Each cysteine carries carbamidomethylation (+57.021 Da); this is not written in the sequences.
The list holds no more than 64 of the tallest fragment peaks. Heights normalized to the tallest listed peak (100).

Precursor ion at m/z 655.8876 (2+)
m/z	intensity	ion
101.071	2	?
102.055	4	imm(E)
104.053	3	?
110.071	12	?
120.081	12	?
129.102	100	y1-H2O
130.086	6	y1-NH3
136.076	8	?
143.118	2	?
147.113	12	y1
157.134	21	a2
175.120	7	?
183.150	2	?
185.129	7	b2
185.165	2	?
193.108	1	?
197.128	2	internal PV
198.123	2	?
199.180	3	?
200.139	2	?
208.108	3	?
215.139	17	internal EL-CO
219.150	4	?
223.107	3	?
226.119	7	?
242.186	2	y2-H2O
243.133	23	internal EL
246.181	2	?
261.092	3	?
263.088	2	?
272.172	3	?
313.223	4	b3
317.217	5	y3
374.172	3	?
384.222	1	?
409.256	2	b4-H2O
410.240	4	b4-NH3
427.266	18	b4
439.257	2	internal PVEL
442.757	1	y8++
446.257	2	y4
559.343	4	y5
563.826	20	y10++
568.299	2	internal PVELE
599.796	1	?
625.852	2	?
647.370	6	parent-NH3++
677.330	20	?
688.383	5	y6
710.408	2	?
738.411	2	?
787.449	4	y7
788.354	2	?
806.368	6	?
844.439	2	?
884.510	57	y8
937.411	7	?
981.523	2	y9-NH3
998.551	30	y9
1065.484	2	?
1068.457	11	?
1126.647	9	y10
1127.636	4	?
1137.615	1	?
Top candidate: ALKNPVELEGIK (99%)
Modified residues: none; Bonds covered: 9 of 11; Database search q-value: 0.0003; Precursor neutral mass: 1309.761 Da

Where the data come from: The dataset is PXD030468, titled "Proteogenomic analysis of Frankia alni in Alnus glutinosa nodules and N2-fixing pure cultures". Recorded for this sample: organism: Frankia alni; strain: ACN14a. Protein digestion was performed with trypsin. What were the spectra measured on? Q Exactive HF.